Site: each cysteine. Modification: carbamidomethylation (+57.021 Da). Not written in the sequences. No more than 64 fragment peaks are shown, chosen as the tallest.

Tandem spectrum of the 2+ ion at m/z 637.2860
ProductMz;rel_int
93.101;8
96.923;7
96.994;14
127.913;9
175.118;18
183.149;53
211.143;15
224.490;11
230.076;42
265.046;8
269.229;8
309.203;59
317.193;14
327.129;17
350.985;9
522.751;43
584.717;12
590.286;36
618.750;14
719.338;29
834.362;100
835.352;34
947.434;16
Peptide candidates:
1. DNPLN(+0.98)EGTDAAR (99%)
Formula: C50H80N16O23; Calculated monoisotopic mass: 1272.5582 Da; Backbone bonds with an ion: 7 of 11; Organism: Mus musculus; Observed mass: 1272.557 Da
Ion assignments: 175.118 is y_1; 183.149 is int(PL-CO); 211.143 is int(PL); 230.076 is b_2; 317.193 is y_3; 327.129 is b_3; 522.751 is y_10++; 590.286 is y_6; 719.338 is y_7; 834.362 is y_8; 947.434 is y_9

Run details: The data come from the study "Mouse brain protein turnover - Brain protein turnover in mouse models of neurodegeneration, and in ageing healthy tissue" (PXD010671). The sample analysed here came from Mus musculus. Sample conditions: medium: heavy lysine (13C6-lysine) diet. Digestion protease: trypsin. Recorded with HCD fragmentation (instrument: Q Exactive).